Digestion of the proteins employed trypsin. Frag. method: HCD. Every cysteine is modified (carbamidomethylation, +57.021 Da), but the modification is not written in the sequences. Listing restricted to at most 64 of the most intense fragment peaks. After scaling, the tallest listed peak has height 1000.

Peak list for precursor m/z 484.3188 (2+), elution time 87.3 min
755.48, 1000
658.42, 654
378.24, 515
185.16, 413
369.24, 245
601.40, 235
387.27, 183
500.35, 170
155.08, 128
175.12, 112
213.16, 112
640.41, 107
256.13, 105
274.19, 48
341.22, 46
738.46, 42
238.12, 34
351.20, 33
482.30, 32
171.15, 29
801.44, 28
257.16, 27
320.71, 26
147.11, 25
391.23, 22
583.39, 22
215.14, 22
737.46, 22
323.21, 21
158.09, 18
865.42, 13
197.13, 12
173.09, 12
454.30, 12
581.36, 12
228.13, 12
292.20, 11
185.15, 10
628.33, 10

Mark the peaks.
155.08	PG internal
158.09	y1-NH3
175.12	y1
185.16	a2
197.13	TI-H2O internal
213.16	b2
215.14	TI internal
238.12	PGT-H2O internal
256.13	PGT internal
257.16	y2-NH3
274.19	y2
292.20	b3-H2O
320.71	y6-H2O^2
369.24	y7-H2O^2
378.24	y7^2
387.27	y3
482.30	PGTII internal
500.35	y4
581.36	b6
583.39	y5-H2O
601.40	y5
640.41	y6-H2O
658.42	y6
737.46	y7-H2O
738.46	y7-NH3
755.48	y7

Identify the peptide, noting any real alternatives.
VLPGTIIVR [firm, 99%]

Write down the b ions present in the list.
b2 and b6.

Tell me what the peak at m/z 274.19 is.
The m/z 274.19 peak is y2, meaning the last 2 residues (VR), charge 1+.

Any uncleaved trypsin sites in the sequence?
None present.

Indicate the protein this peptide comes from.
Large ribosomal subunit protein bL27 (rpmA, Q6MGS4, Bdellovibrio bacteriovorus), residues 31 to 39.